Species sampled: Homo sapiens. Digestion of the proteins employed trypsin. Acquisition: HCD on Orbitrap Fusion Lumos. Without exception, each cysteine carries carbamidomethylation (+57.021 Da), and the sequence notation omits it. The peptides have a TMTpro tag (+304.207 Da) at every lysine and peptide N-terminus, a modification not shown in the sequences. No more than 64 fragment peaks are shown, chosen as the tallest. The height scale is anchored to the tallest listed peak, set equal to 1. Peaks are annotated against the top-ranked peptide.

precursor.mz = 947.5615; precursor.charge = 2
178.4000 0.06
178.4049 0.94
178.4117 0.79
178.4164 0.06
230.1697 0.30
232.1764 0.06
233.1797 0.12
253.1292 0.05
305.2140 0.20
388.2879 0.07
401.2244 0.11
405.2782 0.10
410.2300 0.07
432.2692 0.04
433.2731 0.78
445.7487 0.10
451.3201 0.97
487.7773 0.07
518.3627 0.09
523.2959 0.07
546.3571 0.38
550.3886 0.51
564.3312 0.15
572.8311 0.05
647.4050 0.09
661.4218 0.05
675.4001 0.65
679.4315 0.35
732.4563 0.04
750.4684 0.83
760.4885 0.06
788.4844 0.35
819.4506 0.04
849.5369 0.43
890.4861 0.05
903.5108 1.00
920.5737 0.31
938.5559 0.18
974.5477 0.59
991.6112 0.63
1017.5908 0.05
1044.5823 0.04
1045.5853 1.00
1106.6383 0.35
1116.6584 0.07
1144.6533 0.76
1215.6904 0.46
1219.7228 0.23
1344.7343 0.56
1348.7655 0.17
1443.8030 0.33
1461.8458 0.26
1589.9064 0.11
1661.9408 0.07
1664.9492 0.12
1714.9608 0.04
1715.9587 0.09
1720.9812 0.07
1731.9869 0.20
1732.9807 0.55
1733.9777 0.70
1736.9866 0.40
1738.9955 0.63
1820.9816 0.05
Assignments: 451.3201 [y1 +K], 550.3886 [y2 +V], 679.4315 [y3 +E], 750.4684 [y4 +A], 849.5369 [y5 +V], 920.5737 [y6 +A], 991.6112 [y7 +A], 1106.6383 [y8 +D], 1219.7228 [y9 +L], 1348.7655 [y10 +E], 1461.8458 [y11 +L], 433.2731 [b1 +Q], 546.3571 [b2 +L], 675.4001 [b3 +E], 788.4844 [b4 +L], 903.5108 [b5 +D], 974.5477 [b6 +A], 1045.5853 [b7 +A], 1144.6533 [b8 +V], 1215.6904 [b9 +A], 1344.7343 [b10 +E], 1443.8030 [b11 +V], 661.4218 [y3-18], 732.4563 [y4-18], 405.2782 [a1], 518.3627 [a2], 647.4050 [a3], 760.4885 [a4], 1017.5908 [a7], 1116.6584 [a8], 938.5559 [prec-18(2+)], 305.2140 [tag ion]
Sequence: QLELDAAVAEVK
Reliability: 0.99
Close rivals: none
Molecular formula: C72[13C]14H146N16[15N]4O26
Monoisotopic mass: 1893.1068 Da
Precursor mass error: +0.9 ppm
Intensity explained: 67%
Cleavages seen: 11 of 11
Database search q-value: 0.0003
Organism: Homo sapiens
Measured neutral mass: 1893.108 Da